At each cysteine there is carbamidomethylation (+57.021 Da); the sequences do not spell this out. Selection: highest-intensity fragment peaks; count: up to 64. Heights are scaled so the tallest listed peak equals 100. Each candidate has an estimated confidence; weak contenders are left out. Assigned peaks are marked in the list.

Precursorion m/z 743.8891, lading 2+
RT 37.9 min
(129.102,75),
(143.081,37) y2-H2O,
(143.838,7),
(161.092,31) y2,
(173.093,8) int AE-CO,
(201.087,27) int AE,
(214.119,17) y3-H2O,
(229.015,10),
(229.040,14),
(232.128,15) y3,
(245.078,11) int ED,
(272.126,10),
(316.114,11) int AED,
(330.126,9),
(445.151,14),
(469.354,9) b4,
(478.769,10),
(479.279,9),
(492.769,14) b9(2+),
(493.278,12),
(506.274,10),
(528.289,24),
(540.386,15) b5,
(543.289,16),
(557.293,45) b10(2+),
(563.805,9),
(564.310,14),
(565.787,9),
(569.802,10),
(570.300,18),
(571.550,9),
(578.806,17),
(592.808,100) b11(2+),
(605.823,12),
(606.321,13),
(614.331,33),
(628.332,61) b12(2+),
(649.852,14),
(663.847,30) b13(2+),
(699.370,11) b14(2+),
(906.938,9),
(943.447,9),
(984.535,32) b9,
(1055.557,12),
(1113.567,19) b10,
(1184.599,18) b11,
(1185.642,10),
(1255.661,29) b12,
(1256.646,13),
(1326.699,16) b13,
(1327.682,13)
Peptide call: KIKVAEDEAEAAAAA
Confidence: 99%
Next best: none in contention
Modified residues: none
Calculated monoisotopic mass: 1485.7675 Da
Mass error: -2.6 ppm
Share of listed intensity explained: 56%
Bond coverage: 8 of 14
Protein's organism: Homo sapiens
Observed mass: 1485.764 Da
Order not shown by the fragments: K1-V4, E6-A9

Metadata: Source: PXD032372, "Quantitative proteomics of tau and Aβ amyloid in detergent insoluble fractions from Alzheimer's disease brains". The sample analysed here came from Homo sapiens. The protease here was Lys-N. MS/MS on Orbitrap Eclipse, fragmentation by HCD.